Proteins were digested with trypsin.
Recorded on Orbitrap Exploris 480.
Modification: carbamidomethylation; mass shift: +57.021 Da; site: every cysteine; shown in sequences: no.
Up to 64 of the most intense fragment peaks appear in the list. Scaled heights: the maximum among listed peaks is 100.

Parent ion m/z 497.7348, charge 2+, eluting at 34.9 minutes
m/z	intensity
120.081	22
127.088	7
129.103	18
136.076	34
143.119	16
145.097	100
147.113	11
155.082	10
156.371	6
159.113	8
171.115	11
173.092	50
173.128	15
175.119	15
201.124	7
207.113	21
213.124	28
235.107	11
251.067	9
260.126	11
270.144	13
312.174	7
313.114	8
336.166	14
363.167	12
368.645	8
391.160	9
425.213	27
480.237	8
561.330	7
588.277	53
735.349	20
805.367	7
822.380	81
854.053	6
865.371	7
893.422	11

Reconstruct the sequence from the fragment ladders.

Precursor m/z = 497.7348, charge = 2+, neutral mass = 993.455 Da.

y ions: C-terminus first, starting mass water plus a proton (19.018):
y1 175.119: +156.101 = R
y3 425.213: +250.094 = maybe S + Y; order not shown
y4 588.277: +163.064 = Y
y5 735.349: +147.072 = F
y6 822.380: +87.031 = S
y7 893.422: +71.042 = A
Beyond the last y ion, up to the whole peptide (MH+): 101.04 = T

b fragments, read from the N-terminus, starting with one proton (1.007):
b2 173.092: +172.085 = maybe A + T; order not shown
b3 260.126: +87.034 = S

Combined: TASFY[250.094]R. These steps give only the mass of each gap.

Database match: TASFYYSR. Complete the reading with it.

The gap of 250.094 is YS, calculated 250.095.
Its calculated mass is 993.456 Da, and the precursor gives 993.455.

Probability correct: 0.99
Peak labels: imm(F) = 120.081 | imm(Y) = 136.076 | a2 = 145.097 | b2-H2O = 155.082 | b2 = 173.092 | y1 = 175.119 | internal SF-CO = 207.113 | internal SF = 235.107 | b3 = 260.126 | y3 = 425.213 | y4 = 588.277 | y5 = 735.349 | y6 = 822.380 | y7 = 893.422